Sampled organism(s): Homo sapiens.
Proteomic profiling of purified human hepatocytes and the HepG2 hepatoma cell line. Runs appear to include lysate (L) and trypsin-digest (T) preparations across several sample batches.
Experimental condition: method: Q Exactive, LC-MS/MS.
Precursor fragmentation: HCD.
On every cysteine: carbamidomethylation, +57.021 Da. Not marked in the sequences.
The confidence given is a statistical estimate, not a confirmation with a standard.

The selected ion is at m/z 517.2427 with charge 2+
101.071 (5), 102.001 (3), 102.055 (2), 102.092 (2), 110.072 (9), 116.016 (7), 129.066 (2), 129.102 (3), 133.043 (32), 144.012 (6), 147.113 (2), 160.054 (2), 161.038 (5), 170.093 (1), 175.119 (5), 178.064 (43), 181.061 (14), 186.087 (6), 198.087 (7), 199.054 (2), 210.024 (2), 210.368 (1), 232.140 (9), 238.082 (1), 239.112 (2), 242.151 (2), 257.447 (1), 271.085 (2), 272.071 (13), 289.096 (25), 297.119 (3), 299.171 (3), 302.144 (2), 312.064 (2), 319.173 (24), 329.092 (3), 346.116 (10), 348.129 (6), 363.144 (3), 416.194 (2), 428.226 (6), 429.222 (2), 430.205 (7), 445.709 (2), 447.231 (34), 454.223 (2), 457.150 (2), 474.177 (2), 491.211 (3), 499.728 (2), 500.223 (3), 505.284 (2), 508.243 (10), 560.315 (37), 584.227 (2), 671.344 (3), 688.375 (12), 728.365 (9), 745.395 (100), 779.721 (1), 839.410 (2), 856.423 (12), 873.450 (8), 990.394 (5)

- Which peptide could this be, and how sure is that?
  1. CQGQLQSGR (very likely, 90%)

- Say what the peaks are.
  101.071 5 imm. Q
102.001 3 unknown
102.055 2 unknown
102.092 2 unknown
110.072 9 unknown
116.016 7 unknown
129.066 2 unknown
129.102 3 unknown
133.043 32 a1
144.012 6 unknown
147.113 2 unknown
160.054 2 unknown
161.038 5 unknown
170.093 1 unknown
175.119 5 y1
178.064 43 unknown
181.061 14 unknown
186.087 6 internal-QG
198.087 7 unknown
199.054 2 unknown
210.024 2 unknown
210.368 1 unknown
232.140 9 y2
238.082 1 unknown
239.112 2 unknown
242.151 2 internal-QL
257.447 1 unknown
271.085 2 b2-H2O
272.071 13 b2-NH3
289.096 25 b2
297.119 3 unknown
299.171 3 internal-GQL
302.144 2 y3-NH3
312.064 2 unknown
319.173 24 y3
329.092 3 b3-NH3
346.116 10 b3
348.129 6 unknown
363.144 3 unknown
416.194 2 unknown
428.226 6 y8-H2O^2
429.222 2 y4-H2O
430.205 7 y4-NH3
445.709 2 unknown
447.231 34 y4
454.223 2 unknown
457.150 2 b4-NH3
474.177 2 b4
491.211 3 unknown
499.728 2 unknown
500.223 3 unknown
505.284 2 unknown
508.243 10 p-H2O^2
560.315 37 y5
584.227 2 unknown
671.344 3 y6-NH3
688.375 12 y6
728.365 9 y7-NH3
745.395 100 y7
779.721 1 unknown
839.410 2 unknown
856.423 12 y8-NH3
873.450 8 y8
990.394 5 unknown